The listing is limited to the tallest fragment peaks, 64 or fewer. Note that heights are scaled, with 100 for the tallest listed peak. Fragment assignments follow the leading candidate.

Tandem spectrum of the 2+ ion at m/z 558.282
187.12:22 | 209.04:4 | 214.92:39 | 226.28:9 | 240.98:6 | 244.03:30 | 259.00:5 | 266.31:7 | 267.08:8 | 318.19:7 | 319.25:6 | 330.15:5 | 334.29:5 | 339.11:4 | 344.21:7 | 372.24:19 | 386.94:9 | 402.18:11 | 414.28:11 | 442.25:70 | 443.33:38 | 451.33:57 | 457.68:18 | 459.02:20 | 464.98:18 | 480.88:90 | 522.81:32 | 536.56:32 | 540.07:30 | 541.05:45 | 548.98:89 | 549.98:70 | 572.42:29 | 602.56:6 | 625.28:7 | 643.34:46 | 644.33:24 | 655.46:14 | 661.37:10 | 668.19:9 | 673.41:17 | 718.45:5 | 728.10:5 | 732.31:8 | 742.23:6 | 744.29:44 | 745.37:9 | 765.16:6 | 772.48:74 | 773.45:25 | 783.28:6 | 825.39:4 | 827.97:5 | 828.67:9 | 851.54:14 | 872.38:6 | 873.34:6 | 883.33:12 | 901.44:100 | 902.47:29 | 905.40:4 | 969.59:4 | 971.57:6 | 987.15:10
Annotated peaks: 244.03 y2 +PK, 372.24 y3 +K, 443.33 y4 +A, 572.42 y5 +E, 643.34 y6 +A, 772.48 y7 +E, 386.94 y7(2+), 901.44 y8 +E, 451.33 y8(2+), 522.81 y9(2+) +E[+14.0157], 344.21 b3 +AE[+14.0157]E, 744.29 b7, 872.38 b8 +K, 969.59 b9 +P, 625.28 y6-18, 187.12 a2, 548.98 precursor-18(2+), 644.33 y6 13C, 745.37 b7 13C, 773.45 y7 13C, 902.47 y8 13C
Sequence: AE[+14.0157]EEAEAKPK (confidence 90%)
Modified residues: methylation on E2; Elemental formula: C47H78N12O19; Calculated mass: 1114.5506 Da; Intensity explained: 51%; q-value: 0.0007; Protein match: Probable ATP-dependent RNA helicase DDX23 (DDX23, Q9BUQ8); Protein positions: 153-162; Protein's organism: Homo sapiens; Observed mass: 1114.549 Da

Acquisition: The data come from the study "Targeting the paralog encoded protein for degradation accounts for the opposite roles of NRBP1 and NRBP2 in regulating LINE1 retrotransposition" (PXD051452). The sample originates from Homo sapiens. Sample details: strain: MCF-7; material: cells; extract: immunoprecipitate, in-gel trypsin digest. Proteins were proteolysed with trypsin. Expect fragment mass errors of up to 0.5 m/z.